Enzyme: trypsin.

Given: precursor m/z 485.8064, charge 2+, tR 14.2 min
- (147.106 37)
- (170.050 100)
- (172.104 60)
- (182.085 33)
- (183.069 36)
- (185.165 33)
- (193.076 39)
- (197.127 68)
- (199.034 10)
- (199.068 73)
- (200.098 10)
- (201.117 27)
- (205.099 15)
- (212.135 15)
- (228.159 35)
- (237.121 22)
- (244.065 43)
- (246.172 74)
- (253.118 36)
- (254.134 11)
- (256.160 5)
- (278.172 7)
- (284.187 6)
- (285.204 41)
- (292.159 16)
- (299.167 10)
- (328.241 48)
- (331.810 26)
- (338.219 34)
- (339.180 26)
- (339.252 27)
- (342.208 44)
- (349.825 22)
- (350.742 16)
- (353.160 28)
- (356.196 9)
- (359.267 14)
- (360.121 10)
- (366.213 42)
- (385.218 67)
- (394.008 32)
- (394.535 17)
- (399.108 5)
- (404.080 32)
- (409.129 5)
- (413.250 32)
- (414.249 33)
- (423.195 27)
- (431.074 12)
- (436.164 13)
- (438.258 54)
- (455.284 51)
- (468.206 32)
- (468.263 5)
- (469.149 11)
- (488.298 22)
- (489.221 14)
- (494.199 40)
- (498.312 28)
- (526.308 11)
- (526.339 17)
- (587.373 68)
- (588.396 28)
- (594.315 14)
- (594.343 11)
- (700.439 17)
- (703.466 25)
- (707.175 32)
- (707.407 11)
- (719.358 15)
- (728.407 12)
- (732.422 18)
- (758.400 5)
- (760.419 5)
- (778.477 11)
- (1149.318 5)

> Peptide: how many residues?
Number of residues: 9.

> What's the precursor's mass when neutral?
That works out to 969.598 Da: (m/z − 1.00728) × 2.

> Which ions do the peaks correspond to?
[(147.106, "y1"), (246.172, "y2"), (359.267, "y3"), (488.298, "y4"), (587.373, "y5"), (700.439, "y6"), (350.742, "y6²⁺"), (200.098, "b2"), (342.208, "y6-NH3²⁺"), (413.250, "y8-NH3²⁺"), (182.085, "b2-H2O"), (183.069, "b2-NH3"), (253.118, "b3-H2O"), (366.213, "b4-H2O"), (594.315, "b6-H2O"), (707.407, "b7-H2O"), (172.104, "a2"), (256.160, "int AAL"), (284.187, "int ALV"), (455.284, "int LVEL")]

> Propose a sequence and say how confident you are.
1. QAALVELVK | near certain